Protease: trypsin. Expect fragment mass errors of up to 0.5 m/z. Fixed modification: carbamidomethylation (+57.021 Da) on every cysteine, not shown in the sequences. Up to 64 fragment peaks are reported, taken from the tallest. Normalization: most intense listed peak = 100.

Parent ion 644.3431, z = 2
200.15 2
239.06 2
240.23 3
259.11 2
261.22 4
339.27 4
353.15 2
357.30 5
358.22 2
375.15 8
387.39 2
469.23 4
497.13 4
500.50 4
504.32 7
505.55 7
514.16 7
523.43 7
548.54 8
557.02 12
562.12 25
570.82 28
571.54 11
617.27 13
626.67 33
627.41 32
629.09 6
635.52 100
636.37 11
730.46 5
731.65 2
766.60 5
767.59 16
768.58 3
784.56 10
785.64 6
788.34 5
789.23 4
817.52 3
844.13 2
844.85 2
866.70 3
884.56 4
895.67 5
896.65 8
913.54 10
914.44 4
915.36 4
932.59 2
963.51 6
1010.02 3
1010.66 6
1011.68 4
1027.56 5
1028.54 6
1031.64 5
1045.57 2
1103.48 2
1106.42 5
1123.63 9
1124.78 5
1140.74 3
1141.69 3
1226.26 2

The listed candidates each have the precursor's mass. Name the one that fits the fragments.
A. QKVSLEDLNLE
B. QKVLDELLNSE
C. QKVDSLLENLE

Candidate C, QKVDSLLENLE.

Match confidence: near certain, 99%
Fragment annotation: 239.06 -> b_2-H2O, 240.23 -> b_2-NH3, 261.22 -> y_2, 339.27 -> b_3-NH3, 357.30 -> y_3-H2O, 375.15 -> y_3, 504.32 -> y_4, 570.82 -> b_10^2+, 617.27 -> y_5, 635.52 -> precursor-H2O^2+, 730.46 -> y_6, 731.65 -> y_6 M+1, 766.60 -> b_7-H2O, 767.59 -> b_7-NH3, 768.58 -> b_7-NH3 M+1, 784.56 -> b_7, 785.64 -> b_7 M+1, 817.52 -> y_7, 896.65 -> b_8-NH3, 913.54 -> b_8, 932.59 -> y_8, 1010.66 -> b_9-NH3, 1011.68 -> b_9-NH3 M+1, 1027.56 -> b_9, 1031.64 -> y_9, 1123.63 -> b_10-NH3, 1124.78 -> b_10-NH3 M+1, 1140.74 -> b_10, 1141.69 -> y_10-H2O